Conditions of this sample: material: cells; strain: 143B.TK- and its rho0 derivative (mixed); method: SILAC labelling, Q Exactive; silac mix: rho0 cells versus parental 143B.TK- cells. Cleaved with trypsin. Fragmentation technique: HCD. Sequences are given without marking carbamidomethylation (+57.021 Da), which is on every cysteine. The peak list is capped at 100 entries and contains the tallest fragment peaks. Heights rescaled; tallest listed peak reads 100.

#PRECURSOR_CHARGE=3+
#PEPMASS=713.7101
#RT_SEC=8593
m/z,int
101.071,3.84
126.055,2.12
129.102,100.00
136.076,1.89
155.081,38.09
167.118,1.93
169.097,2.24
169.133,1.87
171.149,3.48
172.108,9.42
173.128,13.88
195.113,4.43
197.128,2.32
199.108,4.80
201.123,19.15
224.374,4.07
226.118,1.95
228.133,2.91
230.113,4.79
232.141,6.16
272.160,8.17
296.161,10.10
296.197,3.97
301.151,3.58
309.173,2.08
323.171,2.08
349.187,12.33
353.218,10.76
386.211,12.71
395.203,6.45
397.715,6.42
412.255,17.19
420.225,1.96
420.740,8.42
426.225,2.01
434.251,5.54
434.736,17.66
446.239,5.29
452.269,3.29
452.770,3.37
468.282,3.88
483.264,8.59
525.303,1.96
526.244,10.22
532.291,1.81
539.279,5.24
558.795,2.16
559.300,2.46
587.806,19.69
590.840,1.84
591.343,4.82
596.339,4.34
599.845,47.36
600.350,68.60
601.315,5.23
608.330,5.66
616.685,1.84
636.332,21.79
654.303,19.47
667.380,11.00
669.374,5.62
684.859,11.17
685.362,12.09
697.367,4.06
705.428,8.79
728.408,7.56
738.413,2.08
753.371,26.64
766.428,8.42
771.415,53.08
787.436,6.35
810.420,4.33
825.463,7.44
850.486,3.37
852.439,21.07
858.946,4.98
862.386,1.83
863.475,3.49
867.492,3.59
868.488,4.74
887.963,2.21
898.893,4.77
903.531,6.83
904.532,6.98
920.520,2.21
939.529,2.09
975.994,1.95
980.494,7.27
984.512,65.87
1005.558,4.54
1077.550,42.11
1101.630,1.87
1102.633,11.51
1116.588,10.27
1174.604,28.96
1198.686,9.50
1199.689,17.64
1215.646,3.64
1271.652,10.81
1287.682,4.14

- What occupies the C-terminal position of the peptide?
  Arginine, symbol R.

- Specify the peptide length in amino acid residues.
  20 amino acid residues.

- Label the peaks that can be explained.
  y2 232.141
y3 395.203
y4 526.244
y5 654.303
y6 753.371
y7 852.439
y8 980.494
y9 1077.550
y9++ 539.279
y10 1174.604
y10++ 587.806
y11 1271.652
y11++ 636.332
y12++ 684.859
y15++ 810.420
y16++ 858.946
y19++ 984.512
b1 172.108
b6++ 309.173
b8 771.415
b8++ 386.211
b9++ 434.736
b10++ 483.264
b13 1287.682
y19-NH3++ 975.994
b3-NH3 349.187
b7-NH3 697.367
b9-NH3++ 426.225
b14-NH3++ 685.362
int(PG) 155.081
int(PP-CO) 167.118
int(PP) 195.113
int(PQ) 226.118
int(QV) 228.133
int(PPQ) 323.171
int(PPPQ) 420.225
int(PPGPP) 446.239
imm Q 101.071
imm Y 136.076

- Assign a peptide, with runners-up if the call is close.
  - (+43.01)-KPPGPPPGPPPPQVVQMYGR (very strong, 99%)
Another precursor seems to contribute: TVAPVVTQAAPPTPTPPVPPAK, charge 3, m/z 712.74; its peaks: b2 201.123, b3 272.160, y4 412.255, b5 468.282, y7 705.428, b9 867.492, y9 903.531, y11 1101.630, y12 1198.686